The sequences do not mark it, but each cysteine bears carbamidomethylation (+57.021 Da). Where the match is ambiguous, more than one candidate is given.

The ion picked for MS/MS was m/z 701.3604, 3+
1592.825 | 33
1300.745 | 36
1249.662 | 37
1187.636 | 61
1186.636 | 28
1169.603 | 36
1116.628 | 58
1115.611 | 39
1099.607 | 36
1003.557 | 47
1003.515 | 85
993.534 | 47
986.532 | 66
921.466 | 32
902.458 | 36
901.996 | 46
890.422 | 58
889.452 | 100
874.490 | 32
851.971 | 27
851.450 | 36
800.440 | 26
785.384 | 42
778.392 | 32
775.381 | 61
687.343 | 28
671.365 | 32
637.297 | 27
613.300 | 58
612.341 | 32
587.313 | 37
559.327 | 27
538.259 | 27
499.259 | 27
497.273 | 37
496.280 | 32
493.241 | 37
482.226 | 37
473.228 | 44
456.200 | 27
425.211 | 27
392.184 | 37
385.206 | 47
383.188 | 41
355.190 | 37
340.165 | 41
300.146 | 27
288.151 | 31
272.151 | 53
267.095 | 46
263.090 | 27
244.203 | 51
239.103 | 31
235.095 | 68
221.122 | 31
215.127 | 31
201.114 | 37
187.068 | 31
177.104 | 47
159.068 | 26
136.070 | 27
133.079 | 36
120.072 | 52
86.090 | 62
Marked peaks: 187.068 -> b2; 272.151 -> a3; 288.151 -> int SSL; 300.146 -> b3; 383.188 -> b4-H2O; 385.206 -> y3; 392.184 -> int LN(deam)Y; 482.226 -> y4-NH3; 493.241 -> y8-H2O++; 496.280 -> b5-H2O; 499.259 -> y4; 612.341 -> y5; 775.381 -> y6; 785.384 -> b8-NH3; 851.450 -> y15++; 890.422 -> y7; 901.996 -> y16++; 986.532 -> b10; 1003.515 -> y8; 1099.607 -> b11; 1116.628 -> y9; 1169.603 -> y10-H2O; 1187.636 -> y10; 1300.745 -> y11
ID: ADLTLNSSLAILN(deam)YLNTHK
Probability correct: 95%
Other possibilities: none in contention
Modified residues: deamidation on N13; Elemental formula: C93H152N24O31; Monoisotopic mass: 2101.1055 Da; Precursor error: -21.9 ppm; Explained intensity: 41%; Backbone bonds with an ion: 12 of 18; Measured neutral mass: 2101.059 Da

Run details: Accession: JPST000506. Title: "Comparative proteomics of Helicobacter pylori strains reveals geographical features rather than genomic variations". The protease here was trypsin.